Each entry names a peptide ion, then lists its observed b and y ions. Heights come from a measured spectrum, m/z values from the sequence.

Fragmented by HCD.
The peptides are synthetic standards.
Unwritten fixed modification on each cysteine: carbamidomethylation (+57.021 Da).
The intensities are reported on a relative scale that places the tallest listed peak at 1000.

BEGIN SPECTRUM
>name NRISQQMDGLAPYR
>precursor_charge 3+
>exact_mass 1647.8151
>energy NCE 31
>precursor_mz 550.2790
No.       mz        abundance Ion
=======================================
1         175.119   180       y1
2         218.121   160       y3++
3         253.640   30        y4++
4         271.151   170       b2
5         300.167   130       b5++
6         338.182   60        y2
7         364.196   170       b6++
8         384.235   180       b3
9         429.716   20        b7++
10        435.235   730       y3
11        471.267   210       b4
12        506.272   1000      y4
13        515.740   20        b9++
14        599.326   550       b5
15        619.356   150       y5
16        676.378   840       y6
17        727.385   830       b6
18        791.405   970       y7
19        858.425   70        b7
20        922.445   310       y8
21        973.452   90        b8
22        1030.474  310       b9
23        1050.504  20        y9
24        1143.557  30        b10
END SPECTRUM

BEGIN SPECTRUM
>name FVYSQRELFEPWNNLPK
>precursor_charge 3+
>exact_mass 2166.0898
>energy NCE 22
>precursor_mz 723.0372
No.       mz        abundance Ion
=======================================
1         147.113   20        y1
2         244.166   80        y2
3         247.144   240       b2
4         410.207   50        b3
5         434.737   320       y7++
6         499.259   20        y8++
7         512.267   70        b8++
8         572.793   40        y9++
9         585.801   60        b9++
10        650.322   290       b10++
11        771.415   20        y6
12        771.907   20        y12++
13        835.936   20        y13++
14        868.468   520       y7
15        879.452   190       y14++
16        910.442   20        b7
17        960.984   1000      y15++
18        962.473   70        b15++
19        997.510   80        y8
20        1010.518  60        y16++
21        1023.526  90        b8
22        1144.579  70        y9
23        1170.594  60        b9
24        1299.637  130       b10
END SPECTRUM

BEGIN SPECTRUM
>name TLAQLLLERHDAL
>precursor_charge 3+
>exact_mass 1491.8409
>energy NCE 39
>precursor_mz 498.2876
No.       mz        abundance Ion
=======================================
1         132.102   382       y1
2         203.139   88        y2
3         215.139   853       b2
4         414.235   29        b4
5         427.230   88        y7++
6         455.225   206       y4
7         483.772   147       y8++
8         540.314   59        y9++
9         611.326   294       y5
10        639.862   59        y11++
11        740.369   559       y6
12        853.453   1000      y7
13        966.537   853       y8
14        1079.621  618       y9
END SPECTRUM